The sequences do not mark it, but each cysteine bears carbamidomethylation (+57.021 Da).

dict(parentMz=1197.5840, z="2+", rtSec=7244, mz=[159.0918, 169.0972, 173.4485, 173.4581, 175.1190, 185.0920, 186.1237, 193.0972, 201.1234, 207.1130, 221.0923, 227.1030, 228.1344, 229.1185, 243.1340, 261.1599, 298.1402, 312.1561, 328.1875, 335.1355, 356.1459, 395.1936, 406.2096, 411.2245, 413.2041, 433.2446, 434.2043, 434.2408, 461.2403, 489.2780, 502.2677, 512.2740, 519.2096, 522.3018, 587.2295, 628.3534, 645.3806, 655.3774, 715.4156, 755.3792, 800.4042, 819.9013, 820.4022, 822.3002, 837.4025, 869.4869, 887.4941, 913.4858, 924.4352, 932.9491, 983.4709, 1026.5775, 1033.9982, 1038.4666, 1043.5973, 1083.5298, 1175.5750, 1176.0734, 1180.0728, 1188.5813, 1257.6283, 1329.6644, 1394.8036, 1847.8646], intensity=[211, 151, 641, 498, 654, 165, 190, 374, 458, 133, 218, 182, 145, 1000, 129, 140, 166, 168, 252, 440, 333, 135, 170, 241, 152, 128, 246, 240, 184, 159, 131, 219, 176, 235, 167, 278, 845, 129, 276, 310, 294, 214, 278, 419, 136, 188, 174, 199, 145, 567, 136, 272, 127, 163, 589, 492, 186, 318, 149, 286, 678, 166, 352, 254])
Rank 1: VEVTTPEEYMGDIIGDLNSRR - 0.90
Elemental formula: C101H164N28O37S
Explained intensity: 51%
Backbone bonds with an ion: 9 of 20
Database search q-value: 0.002
Protein match: Elongation factor G (fusA, Q8R602)
Species: Fusobacterium nucleatum
Measured neutral mass: 2393.153 Da
Ions assigned:
y1	175.1190
y5	645.3806
y9	1043.5973
y13^2	755.3792
y14^2	819.9013
y16^2	932.9491
y17^2	983.4709
y18^2	1033.9982
y19^2	1083.5298
b2	229.1185
b3	328.1875
y5-NH3	628.3534
y7-NH3	800.4042
y8-NH3	913.4858
y9-NH3	1026.5775
y12-NH3	1329.6644
y16-NH3	1847.8646
y16-NH3^2	924.4352
b4-H2O	411.2245
b5-H2O	512.2740
a2	201.1234
precursor-H2O^2	1188.5813
int. PE	227.1030
int. LN	228.1344
int. PEE	356.1459
int. PEEY	519.2096
y14^2+i	820.4022

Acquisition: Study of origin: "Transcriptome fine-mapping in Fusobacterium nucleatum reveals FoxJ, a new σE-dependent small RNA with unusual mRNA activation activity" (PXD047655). Sample organism: Fusobacterium nucleatum subsp. nucleatum ATCC 23726. Sample details: strain: ATCC 23726; material: cells; genome: NZ_CP028109.1. For digestion, trypsin was used. Instrument = Orbitrap Fusion; fragmentation = HCD.